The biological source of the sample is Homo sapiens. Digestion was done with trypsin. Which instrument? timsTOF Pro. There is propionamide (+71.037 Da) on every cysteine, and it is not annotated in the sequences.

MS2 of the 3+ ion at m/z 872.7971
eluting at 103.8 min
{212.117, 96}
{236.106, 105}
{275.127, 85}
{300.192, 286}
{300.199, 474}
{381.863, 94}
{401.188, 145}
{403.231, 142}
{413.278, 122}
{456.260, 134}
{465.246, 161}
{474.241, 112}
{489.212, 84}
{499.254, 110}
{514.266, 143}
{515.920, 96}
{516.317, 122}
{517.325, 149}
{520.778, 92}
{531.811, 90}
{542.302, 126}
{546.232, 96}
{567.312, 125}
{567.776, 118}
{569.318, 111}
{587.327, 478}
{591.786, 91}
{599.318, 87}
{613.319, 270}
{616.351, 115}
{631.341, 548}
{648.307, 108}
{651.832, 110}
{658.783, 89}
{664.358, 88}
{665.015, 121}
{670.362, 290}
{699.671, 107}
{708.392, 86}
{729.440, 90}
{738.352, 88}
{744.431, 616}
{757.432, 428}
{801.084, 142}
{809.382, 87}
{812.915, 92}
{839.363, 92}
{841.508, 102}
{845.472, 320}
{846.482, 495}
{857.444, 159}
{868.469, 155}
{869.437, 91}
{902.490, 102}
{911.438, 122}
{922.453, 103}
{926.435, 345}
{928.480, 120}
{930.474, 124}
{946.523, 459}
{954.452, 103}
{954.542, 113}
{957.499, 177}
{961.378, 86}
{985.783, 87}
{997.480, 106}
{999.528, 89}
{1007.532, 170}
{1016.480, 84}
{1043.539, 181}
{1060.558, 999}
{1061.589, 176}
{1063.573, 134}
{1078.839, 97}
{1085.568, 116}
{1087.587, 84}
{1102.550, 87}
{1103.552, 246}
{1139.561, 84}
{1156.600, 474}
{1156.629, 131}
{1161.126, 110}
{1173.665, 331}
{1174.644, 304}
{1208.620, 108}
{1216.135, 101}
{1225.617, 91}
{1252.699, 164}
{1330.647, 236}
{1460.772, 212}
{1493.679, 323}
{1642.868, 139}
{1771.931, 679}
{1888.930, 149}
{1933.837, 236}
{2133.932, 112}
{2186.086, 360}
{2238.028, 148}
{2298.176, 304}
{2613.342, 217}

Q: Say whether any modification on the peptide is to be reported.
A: The answer is no.

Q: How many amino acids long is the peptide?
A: It has 23 residues.

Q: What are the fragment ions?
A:
403.23 y3 +LDR
516.32 y4 +L
631.34 y5 +D
744.43 y6 +L
845.47 y7 +T
946.52 y8 +T
1060.56 y9 +N
1173.67 y10 +L
1460.77 y12 +CI
930.47 y16++
1102.55 y19++ +CGI
300.19 b3 +SVL
413.28 b4 +L
587.33 b5 +C
757.43 b7 +GI
957.50 b9 +EA
1085.57 b10 +Q
1156.60 b11 +A
1330.65 b12 +C
1771.93 b16
613.32 y5-H2O
465.25 y8-NH3++
1043.54 y9-NH3
1156.63 y10-NH3
1642.87 y14-NH3
857.44 y15-NH3++
2186.09 y19-H2O
569.32 b5-H2O
868.47 b8-H2O
1139.56 b11-NH3

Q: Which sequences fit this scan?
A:
#1 SVLLCGIEAQACILNTTLDLLDR (prob. 99%)

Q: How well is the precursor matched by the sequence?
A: That is an error of +1.2 ppm, since the calculated m/z is 872.7960.